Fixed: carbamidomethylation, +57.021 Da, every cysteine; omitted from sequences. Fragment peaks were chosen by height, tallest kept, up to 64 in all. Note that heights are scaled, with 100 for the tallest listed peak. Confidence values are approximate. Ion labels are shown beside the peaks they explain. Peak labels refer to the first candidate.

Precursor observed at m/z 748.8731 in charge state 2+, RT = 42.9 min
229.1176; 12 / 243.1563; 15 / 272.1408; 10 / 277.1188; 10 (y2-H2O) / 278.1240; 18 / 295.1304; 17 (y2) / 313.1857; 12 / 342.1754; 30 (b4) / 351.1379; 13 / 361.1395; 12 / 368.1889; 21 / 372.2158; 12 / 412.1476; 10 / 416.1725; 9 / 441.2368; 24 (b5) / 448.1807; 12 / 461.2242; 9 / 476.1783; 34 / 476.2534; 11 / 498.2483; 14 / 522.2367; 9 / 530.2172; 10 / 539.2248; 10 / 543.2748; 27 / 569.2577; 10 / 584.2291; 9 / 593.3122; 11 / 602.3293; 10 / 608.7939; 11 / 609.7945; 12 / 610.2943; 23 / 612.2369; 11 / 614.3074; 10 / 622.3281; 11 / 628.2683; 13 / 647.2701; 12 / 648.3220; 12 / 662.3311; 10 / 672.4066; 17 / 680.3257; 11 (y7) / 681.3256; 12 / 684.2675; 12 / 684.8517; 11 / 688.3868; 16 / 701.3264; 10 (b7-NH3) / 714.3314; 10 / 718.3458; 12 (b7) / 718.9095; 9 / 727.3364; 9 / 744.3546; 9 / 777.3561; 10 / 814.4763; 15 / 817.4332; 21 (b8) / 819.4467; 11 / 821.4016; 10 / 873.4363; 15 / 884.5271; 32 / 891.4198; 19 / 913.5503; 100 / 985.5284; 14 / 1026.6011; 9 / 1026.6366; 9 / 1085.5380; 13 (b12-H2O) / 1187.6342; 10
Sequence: AAQAVNYVGAGTVEF (prob. 85%) / other (prob. 15%)
Molecular formula: C67H101N17O22 | Error: +0.6 ppm | Intensity explained: 16% | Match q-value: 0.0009 | Taxon: Caulobacter vibrioides | Precursor neutral mass: 1495.732 Da | Peptide ends: one end was not made by the enzyme | Residues the ladder does not order: A1-A4, N6-Y7, G9-V13, E14-F15

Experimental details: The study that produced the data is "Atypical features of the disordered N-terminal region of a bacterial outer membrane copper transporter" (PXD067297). Organism of origin: Caulobacter vibrioides NA1000. Conditions of this sample: strain: NA1000; medium: PYE. Proteolysis: trypsin. Spectra were acquired on timsTOF Pro.